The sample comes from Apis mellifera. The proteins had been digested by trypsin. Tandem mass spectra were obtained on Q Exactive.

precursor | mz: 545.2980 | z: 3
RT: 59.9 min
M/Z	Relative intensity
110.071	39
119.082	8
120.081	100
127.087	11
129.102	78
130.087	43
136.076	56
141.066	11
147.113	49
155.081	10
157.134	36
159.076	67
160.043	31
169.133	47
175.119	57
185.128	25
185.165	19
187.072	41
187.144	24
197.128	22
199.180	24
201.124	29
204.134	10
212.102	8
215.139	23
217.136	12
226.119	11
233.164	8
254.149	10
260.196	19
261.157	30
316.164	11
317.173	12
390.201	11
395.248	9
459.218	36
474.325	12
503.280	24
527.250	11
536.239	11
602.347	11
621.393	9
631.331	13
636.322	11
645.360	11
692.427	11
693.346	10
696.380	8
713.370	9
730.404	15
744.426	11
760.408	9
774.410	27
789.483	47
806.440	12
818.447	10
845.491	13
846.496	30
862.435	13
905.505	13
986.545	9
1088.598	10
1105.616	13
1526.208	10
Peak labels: 147.113 y1 +K; 260.196 y2 +I; 474.325 y4 +LT; 621.393 y5 +F; 692.427 y6 +A; 789.483 y7 +P; 395.248 y7 2+; 846.496 y8 +G; 1105.616 y11 +TGT; 187.072 b2 +DA; 129.102 y1-H2O; 130.087 y1-NH3; 986.545 y10-H2O; 1088.598 y11-NH3; 159.076 a2; 226.119 internal-GPA; 316.164 internal-PAF; 120.081 imm F
Putative peptide: DAITQTGTGPAFLTIK
Estimated confidence: high, 99%
Mods: none
Elemental formula: C73H120N18O24
Theoretical neutral mass: 1632.8723 Da
Precursor mass error: -0.1 ppm
Intensity explained: 40%
Bond coverage: 9 of 15
Protein: Vitellogenin (Vg, Q868N5)
Precursor neutral mass: 1632.872 Da